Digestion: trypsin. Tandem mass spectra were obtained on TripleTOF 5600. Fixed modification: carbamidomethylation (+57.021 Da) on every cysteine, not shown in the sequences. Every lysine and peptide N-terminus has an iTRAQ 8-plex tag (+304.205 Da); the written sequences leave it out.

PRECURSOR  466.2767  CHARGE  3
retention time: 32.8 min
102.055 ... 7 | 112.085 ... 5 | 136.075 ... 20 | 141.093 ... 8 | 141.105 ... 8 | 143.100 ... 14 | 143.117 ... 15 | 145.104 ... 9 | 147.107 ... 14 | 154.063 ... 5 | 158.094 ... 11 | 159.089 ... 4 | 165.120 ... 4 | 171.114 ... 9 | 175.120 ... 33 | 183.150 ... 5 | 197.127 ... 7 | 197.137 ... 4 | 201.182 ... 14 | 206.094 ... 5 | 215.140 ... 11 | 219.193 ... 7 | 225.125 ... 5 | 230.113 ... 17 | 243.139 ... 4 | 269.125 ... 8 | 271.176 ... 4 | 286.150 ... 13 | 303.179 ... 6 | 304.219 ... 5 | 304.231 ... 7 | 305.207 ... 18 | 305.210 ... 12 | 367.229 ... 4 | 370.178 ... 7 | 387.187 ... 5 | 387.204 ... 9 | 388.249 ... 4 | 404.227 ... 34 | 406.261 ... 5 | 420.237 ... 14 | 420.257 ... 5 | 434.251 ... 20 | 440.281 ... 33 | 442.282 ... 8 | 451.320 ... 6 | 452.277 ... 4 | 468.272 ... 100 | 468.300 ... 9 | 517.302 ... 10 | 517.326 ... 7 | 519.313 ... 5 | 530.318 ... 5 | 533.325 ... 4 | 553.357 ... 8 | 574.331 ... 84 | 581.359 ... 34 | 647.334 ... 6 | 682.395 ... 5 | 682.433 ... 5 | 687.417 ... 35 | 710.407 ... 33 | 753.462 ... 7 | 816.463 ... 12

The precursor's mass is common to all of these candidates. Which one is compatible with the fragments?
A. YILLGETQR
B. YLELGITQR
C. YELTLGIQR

B; YLELGITQR. In terms of matched b and y ions, the counts are 6 for A, 10 for B and 5 for C.

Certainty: 0.99
Fragment matches: 175.12 y1 | 303.18 y2 | 404.23 y3 | 517.30 y4 | 574.33 y5 | 687.42 y6 | 816.46 y7 | 468.27 b1 | 581.36 b2 | 710.41 b3 | 158.09 y1-NH3 | 286.15 y2-NH3 | 387.20 y3-NH3 | 440.28 a1 | 553.36 a2 | 143.12 internal-LG-CO | 171.11 internal-LG | 197.13 internal-IT-H2O | 215.14 internal-IT | 230.11 internal-TQ | 102.06 imm E | 136.08 imm Y